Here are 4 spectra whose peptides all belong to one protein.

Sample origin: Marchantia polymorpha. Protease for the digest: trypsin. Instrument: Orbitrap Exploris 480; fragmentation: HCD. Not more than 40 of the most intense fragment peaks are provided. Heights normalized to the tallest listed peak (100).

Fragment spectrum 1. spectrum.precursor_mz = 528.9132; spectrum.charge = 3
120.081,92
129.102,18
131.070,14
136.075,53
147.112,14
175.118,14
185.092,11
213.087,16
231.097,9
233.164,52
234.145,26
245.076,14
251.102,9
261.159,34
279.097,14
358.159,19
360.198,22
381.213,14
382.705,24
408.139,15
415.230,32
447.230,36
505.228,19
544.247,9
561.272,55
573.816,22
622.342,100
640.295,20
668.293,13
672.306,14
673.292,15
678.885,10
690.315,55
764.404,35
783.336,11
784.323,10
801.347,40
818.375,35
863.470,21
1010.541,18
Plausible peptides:
1. FLEDYVQENSGQR (99%)
Explained peaks:
* 120.081 = imm. F
* 690.315 = y6
* 561.272 = y5
* 136.075 = imm. Y
* 233.164 = a2
* 801.347 = y7-NH3
* 447.230 = y4
* 818.375 = y7
* 261.159 = b2
* 360.198 = y3
* 640.295 = a5
* 505.228 = b4
* 358.159 = internal LED
* 673.292 = y6-NH3
* 408.139 = internal EDY
* 279.097 = internal DY
* 245.076 = internal ED
* 175.118 = y1
* 672.306 = y6-H2O
* 668.293 = b5
* 544.247 = y5-NH3
* 251.102 = internal DY-CO

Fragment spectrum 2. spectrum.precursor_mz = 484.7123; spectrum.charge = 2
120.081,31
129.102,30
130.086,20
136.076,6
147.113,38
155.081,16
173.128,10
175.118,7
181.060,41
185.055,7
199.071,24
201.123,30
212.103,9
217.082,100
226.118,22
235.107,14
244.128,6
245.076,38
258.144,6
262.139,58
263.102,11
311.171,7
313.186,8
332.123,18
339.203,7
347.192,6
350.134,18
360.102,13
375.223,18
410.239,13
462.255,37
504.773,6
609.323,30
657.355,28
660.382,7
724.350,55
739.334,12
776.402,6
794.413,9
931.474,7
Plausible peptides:
1. DEDFSIDK (99%)
Explained peaks:
* 217.082 = a2
* 262.139 = y2
* 724.350 = y6
* 245.076 = b2
* 147.113 = y1
* 462.255 = y4
* 120.081 = imm. F
* 201.123 = internal SI
* 129.102 = y1-H2O
* 609.323 = y5
* 130.086 = y1-NH3
* 350.134 = internal DFS
* 375.223 = y3
* 332.123 = internal DFS-H2O
* 235.107 = internal FS
* 360.102 = b3
* 263.102 = internal DF
* 173.128 = internal SI-CO
* 244.128 = y2-H2O

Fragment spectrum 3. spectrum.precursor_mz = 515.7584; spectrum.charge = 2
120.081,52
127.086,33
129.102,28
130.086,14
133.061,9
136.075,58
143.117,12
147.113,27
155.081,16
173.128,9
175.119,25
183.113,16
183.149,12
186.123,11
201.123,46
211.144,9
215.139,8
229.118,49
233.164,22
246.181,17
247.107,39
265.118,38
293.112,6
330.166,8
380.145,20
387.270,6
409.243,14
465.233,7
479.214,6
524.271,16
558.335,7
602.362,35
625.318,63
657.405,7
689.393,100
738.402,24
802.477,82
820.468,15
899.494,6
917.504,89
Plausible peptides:
1. EYITDYVK (99%)
Explained peaks:
* 625.318 = y5
* 136.075 = imm. Y
* 265.118 = a2
* 129.102 = y1-H2O
* 147.113 = y1
* 738.402 = y6
* 380.145 = internal TDY
* 246.181 = y2
* 524.271 = y4
* 130.086 = y1-NH3
* 409.243 = y3
* 330.166 = internal ITD
* 479.214 = internal TDYV
* 293.112 = b2

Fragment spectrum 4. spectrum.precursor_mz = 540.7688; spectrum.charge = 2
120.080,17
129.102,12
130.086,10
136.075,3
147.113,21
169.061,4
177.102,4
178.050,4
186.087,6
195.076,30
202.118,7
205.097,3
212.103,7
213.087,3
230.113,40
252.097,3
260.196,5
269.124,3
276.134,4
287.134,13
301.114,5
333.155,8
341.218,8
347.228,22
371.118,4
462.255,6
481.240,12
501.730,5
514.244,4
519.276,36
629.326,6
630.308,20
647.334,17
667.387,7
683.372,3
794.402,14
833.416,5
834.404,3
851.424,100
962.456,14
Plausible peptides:
1. TQGFQGDSLK (99%)
Explained peaks:
* 851.424 = y8
* 230.113 = b2
* 519.276 = y5
* 347.228 = y3
* 147.113 = y1
* 630.308 = y6-NH3
* 647.334 = y6
* 120.080 = imm. F
* 794.402 = y7
* 962.456 = y9-NH3
* 287.134 = b3
* 481.240 = y9-H2O^2
* 129.102 = y1-H2O
* 130.086 = y1-NH3
* 333.155 = internal QGF
* 212.103 = b2-H2O
* 202.118 = a2
* 186.087 = internal QG
* 629.326 = y6-H2O
* 462.255 = y4
* 301.114 = internal QGD
* 833.416 = y8-H2O
* 260.196 = y2
* 276.134 = internal FQ
* 177.102 = internal GF-CO
* 269.124 = b3-H2O
* 213.087 = b2-NH3
* 834.404 = y8-NH3
* 205.097 = internal GF

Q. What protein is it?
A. Lipoxygenase (AXG93_2507s1220, A0A176W5K5).

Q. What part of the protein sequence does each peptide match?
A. DEDFSIDK (355-362), TQGFQGDSLK (363-372), FLEDYVQENSGQR (429-441), EYITDYVK (766-773).

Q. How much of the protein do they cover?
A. 4%, that is 39 of 985 residues.